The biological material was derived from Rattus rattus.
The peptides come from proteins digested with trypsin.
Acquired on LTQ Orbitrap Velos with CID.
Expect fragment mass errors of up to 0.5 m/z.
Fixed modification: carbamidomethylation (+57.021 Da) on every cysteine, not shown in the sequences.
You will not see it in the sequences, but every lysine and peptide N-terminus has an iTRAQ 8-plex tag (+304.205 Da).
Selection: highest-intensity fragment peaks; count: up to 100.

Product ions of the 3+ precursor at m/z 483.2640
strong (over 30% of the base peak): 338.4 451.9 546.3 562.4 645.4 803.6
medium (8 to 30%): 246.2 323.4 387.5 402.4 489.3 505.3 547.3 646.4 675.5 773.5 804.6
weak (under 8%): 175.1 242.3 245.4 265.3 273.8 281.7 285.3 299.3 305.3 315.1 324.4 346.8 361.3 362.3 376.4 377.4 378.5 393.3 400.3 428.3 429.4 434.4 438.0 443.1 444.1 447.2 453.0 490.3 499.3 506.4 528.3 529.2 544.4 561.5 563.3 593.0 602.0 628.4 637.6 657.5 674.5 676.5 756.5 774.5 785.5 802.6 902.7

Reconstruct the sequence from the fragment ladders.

The 3+ precursor at m/z 483.2640 corresponds to a neutral mass of 1446.770 Da.

Reading from the C-terminal end, the y series starts at water plus a proton (19.018):
y2 246.2: +227.2 = a gap that could be A + R, or L/I + N, or Q + V
y3 361.3: +115.1 = D
y4 489.3: +128.0 = Q
y5 546.3: +57.0 = G
y6 645.4: +99.1 = V
y7 773.5: +128.1 = Q
Gap between the last y ion and the whole peptide (MH+): 674.3 = a gap of unknown composition

From the N-terminus, the b series, with one proton (1.007) as its origin:
b1 376.4: +375.4 = A with the terminal +304.21
b2 505.3: +128.9 = E
b3 562.4: +57.1 = G
b4 675.5: +113.1 = L/I
b5 803.6: +128.1 = Q
b6 902.7: +99.1 = V

These steps get as far as AEGLQVGQD[gap 227.2], leaving the gaps open. L is written for L/I.

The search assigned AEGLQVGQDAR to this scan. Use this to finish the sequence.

The gap of 227.2 is AR, calculated 227.138.
The peptide's calculated mass is 1446.773 Da.

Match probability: 99%
Assignments: y(2) at 246.2, y(6)^2 at 323.4, b(4)^2 at 338.4, y(3) at 361.3, y(3) isotope at 362.3, b(1) at 376.4, b(1) isotope at 377.4, y(7)^2 at 387.5, b(5)^2 at 402.4, b(6)^2 at 451.9, y(4) at 489.3, y(4) isotope at 490.3, b(2) at 505.3, b(2) isotope at 506.4, y(5) at 546.3, y(5) isotope at 547.3, b(3) at 562.4, b(3) isotope at 563.3, b(9)^2 at 602.0, b(10)^2 at 637.6, y(6) at 645.4, y(6) isotope at 646.4, b(4) at 675.5, b(4) isotope at 676.5, y(7)-NH3 at 756.5, y(7) at 773.5, y(7) isotope at 774.5, b(5) at 803.6, b(5) isotope at 804.6, b(6) at 902.7